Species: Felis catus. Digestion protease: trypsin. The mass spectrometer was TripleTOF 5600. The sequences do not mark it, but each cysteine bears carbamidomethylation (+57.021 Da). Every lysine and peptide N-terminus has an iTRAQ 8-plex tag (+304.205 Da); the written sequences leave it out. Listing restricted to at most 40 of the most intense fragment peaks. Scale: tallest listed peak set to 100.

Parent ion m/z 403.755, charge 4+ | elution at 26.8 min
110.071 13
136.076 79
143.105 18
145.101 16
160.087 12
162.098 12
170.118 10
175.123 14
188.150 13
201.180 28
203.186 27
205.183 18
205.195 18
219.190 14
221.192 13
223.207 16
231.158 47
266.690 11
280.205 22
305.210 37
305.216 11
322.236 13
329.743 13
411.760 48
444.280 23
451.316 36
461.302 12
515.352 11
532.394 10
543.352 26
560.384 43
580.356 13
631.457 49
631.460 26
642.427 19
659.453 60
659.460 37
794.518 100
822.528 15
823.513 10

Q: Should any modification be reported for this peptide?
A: The answer is no.

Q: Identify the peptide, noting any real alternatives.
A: RVVYPLEK
Probability: 0.99

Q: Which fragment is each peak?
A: 136.076 Imm-Y, 231.158 b1++, 305.210 intact tag, 411.760 b4++, 451.316 y1+, 532.394 a2+, 543.352 b2-NH3+, 560.384 b2+, 580.356 y2+, 631.457 a3+, 642.427 b3-NH3+, 659.453 b3+, 794.518 a4+, 822.528 b4+

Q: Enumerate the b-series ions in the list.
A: b1, b2, b3 and b4.

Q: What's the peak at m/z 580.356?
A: mz=580.356; ion=y2+; description=the last 2 residues (EK), charge 1+

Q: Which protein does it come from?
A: H/ACA ribonucleoprotein complex subunit DKC1 (DKC1, A0ABI7VTA7), residues 404 to 411.